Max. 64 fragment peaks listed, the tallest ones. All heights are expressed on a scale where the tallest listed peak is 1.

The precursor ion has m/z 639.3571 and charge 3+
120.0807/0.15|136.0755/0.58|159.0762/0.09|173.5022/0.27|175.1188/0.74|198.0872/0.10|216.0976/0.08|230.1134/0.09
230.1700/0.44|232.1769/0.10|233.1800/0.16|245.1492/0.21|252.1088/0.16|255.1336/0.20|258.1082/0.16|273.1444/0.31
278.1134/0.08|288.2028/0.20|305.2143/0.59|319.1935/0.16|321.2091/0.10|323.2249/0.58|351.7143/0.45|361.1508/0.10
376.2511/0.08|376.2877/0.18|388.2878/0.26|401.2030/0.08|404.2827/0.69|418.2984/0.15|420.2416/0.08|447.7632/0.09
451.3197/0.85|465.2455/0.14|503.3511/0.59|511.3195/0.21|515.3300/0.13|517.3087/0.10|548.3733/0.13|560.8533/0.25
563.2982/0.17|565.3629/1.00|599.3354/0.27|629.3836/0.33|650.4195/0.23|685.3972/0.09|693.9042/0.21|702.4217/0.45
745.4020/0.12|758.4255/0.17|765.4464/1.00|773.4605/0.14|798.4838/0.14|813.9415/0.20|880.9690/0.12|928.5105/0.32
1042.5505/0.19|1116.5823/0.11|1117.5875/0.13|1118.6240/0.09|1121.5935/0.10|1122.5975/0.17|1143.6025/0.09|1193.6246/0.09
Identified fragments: immonium F (120.0807), immonium Y (136.0755), NT-18 internal (198.0872), NT internal (216.0976), HN internal (252.1088), YN internal (278.1134), whole tag (305.2143), y3(2+) (351.7143), a1 (376.2877), b1 (404.2827), y1 (451.3197), b2 (503.3511), y2 (565.3629), b3 (650.4195), y3-17 (685.3972), y3 (702.4217), b4 (765.4464), y4 (773.4605), b5 (928.5105), b6 (1042.5505), b7 (1143.6025)
Proposed sequence: (+304.21)-VVFDYNTAHNK(+304.21)
Certainty: very strong
Competing matches: none close
PTMs: a TMTpro tag on the N-terminus and a TMTpro tag on K11
Elemental formula: C75[13C]14H136N18[15N]4O24
Calculated monoisotopic mass: 1915.0449 Da
Backbone bonds with an ion: 10 of 10
Protein match: E3 ubiquitin/ISG15 ligase TRIM25 (Trim25, Q6P7B3)
Residues: 473-483
Precursor neutral mass: 1915.049 Da
Residues the ladder does not order: none

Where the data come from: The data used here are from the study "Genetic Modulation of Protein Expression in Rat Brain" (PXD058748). Source species: Rattus norvegicus. Experimental condition: material: whole brain. Cleavage enzyme: trypsin. Acquisition: HCD on Orbitrap Fusion.